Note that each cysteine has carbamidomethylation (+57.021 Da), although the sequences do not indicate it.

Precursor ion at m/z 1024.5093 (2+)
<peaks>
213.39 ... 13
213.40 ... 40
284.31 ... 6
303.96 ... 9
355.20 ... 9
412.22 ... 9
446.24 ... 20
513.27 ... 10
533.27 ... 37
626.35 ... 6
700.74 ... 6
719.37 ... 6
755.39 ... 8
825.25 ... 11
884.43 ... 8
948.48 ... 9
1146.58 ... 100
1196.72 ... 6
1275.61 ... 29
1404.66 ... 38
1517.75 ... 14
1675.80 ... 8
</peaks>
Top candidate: TGTLGTLEEPTGTASVSPSSR
Est. probability: 90%
Could also be: -
Chemical formula: C84H142N24O35; Mass error: -1.4 ppm; From protein: DENN domain-containing protein 2B (Dennd2b, Q924W7); Position in protein: 314-334; Precursor neutral mass: 2047.004 Da; Stretches of unproven order: T1-L4, G5-T6, P10-T11, G12-A14, S15-V16, P18-R21
Fragment ions: 446.24 -> y4+, 533.27 -> y5+, 719.37 -> y7+, 948.48 -> y10+, 1146.58 -> y12+, 1275.61 -> y13+, 1404.66 -> y14+, 1517.75 -> y15+, 1675.80 -> y17+, 355.20 -> b4-H2O+, 412.22 -> b5-H2O+, 513.27 -> b6-H2O+, 626.35 -> b7-H2O+, 755.39 -> b8-H2O+, 884.43 -> b9-H2O+

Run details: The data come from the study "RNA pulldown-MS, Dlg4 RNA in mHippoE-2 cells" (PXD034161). The sample was prepared from Mus musculus. Sample conditions: strain: mHippoE-2; material: hippocampal cell line lysate; extract: RNA pulldown, streptavidin-agarose, biotin elution. The proteins had been digested by trypsin. The mass spectrometer used for acquisition was Q Exactive HF.